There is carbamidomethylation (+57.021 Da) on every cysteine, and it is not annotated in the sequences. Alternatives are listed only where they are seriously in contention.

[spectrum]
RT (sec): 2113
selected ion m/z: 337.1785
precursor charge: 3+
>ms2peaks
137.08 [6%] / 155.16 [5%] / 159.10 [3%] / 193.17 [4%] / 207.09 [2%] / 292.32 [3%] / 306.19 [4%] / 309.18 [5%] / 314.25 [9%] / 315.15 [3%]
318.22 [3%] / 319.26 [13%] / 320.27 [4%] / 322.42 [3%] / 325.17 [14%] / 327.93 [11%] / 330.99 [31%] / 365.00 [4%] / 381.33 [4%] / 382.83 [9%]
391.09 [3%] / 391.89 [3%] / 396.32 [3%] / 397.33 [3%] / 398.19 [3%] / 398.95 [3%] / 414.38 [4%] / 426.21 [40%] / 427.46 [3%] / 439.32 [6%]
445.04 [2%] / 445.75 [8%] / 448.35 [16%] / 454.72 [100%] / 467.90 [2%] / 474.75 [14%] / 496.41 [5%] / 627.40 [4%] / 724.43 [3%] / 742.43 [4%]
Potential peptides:
* TGSHMDLIK(+8): 99%
Backbone bonds with an ion: 8 of 8; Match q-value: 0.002; Protein: Probable malate:quinone oxidoreductase 1 (mqo1, P65421); Measured neutral mass: 1008.514 Da
Annotation: 155.16 -> y1, 159.10 -> b2, 314.25 -> y5++, 330.99 -> p-H2O+++, 381.33 -> y3, 382.83 -> y6++, 426.21 -> y7++, 454.72 -> y8++, 496.41 -> y4, 627.40 -> y5, 742.43 -> b7

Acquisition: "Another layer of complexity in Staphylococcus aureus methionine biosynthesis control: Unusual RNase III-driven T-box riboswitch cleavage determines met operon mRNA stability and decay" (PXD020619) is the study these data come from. The material is from Staphylococcus aureus subsp. aureus str. Newman. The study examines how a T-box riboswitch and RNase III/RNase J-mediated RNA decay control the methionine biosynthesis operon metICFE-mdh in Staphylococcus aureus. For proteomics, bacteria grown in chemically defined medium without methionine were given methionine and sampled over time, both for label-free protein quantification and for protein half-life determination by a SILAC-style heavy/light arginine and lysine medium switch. Proteolysis: trypsin. Ions fragmented via CID. MS2 resolution: low (0.5 m/z tolerance).